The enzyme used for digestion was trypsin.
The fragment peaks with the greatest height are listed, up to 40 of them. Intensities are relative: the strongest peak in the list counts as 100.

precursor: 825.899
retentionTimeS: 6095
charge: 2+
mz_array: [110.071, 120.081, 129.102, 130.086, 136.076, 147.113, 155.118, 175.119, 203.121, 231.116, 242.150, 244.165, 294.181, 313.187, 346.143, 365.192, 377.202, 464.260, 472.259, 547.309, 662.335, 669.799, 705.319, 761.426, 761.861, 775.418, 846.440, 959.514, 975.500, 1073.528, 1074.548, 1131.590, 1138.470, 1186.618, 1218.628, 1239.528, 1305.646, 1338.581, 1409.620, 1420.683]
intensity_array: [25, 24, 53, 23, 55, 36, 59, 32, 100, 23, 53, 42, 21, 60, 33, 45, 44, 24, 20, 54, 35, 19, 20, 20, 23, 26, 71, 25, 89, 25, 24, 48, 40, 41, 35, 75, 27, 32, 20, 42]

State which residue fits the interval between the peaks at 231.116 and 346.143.
The observed gap, 115.027, agrees with the residue mass of aspartate (D), 115.027.

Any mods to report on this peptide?
No, none to report.

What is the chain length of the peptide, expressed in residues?
Number of residues: 16.

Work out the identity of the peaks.
m/z 147.113: y1
m/z 377.202: y3
m/z 547.309: y5
m/z 662.335: y6
m/z 775.418: y7
m/z 975.500: y9
m/z 1131.590: y11
m/z 1218.628: y12
m/z 1305.646: y13
m/z 1420.683: y14
m/z 231.116: b2
m/z 346.143: b3
m/z 129.102: y1-H2O
m/z 130.086: y1-NH3
m/z 203.121: a2

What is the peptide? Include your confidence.
VMDSSGVEAIDGITEK [high]

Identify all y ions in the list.
y1, y3, y5, y6, y7, y9, y11, y12, y13 and y14.

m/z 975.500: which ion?
The signal at m/z 975.500 corresponds to y9, namely the last 9 residues (EAIDGITEK), charge 1+.

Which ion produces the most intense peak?
The peak at m/z 203.121 comes from a2, that is, the first 2 residues (VM), charge 1+, minus CO.

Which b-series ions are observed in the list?
b2 and b3.